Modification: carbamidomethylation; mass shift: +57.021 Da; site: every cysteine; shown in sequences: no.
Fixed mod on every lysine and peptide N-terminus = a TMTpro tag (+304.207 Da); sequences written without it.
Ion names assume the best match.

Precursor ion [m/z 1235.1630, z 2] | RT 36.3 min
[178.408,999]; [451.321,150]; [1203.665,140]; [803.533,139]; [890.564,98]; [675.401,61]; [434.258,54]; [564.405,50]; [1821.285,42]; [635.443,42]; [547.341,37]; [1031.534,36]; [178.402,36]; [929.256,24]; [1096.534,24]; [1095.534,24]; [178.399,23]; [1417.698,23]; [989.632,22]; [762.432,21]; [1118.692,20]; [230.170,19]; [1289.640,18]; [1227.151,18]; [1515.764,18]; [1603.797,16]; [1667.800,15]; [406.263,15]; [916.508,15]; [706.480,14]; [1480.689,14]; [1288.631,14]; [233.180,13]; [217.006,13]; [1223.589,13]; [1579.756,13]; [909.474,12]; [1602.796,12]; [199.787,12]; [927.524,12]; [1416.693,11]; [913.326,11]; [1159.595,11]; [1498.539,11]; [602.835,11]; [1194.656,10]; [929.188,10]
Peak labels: a1 = 406.263; b1 = 434.258; y1 = 451.321; b2 = 547.341; y2 = 564.405; y3 = 635.443; b3 = 675.401; y4 = 706.480; b4 = 762.432; y5 = 803.533; y6 = 890.564; b5 = 909.474; b6-CH4SO = 916.508; y7 = 989.632; b7-CH4SO = 1031.534; b7 = 1095.534; b7 isotope = 1096.534; b8-CH4SO = 1159.595; b8 = 1223.589; b9-CH4SO = 1288.631; b9-CH4SO isotope = 1289.640; b10-CH4SO = 1416.693; b10 = 1480.689; b11-CH4SO = 1515.764; b11 = 1579.756; b12-CH4SO = 1602.796; b12-CH4SO isotope = 1603.797
Proposed sequence: ELQSM[Oxidation]ADQEQVSPAAIK [99%]
Chemical formula: C93[13C]14H179N23[15N]4O36S; Calculated mass: 2468.3078 Da; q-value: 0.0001; From protein: Pyrroline-5-carboxylate reductase 1, mitochondrial (PYCR1, P32322); Protein's organism: Homo sapiens

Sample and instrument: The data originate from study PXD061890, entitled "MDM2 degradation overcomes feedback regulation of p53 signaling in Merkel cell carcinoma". Sample source (organism): Homo sapiens. The proteins were cleaved with trypsin. Which instrument and fragmentation? Orbitrap Fusion Lumos and HCD.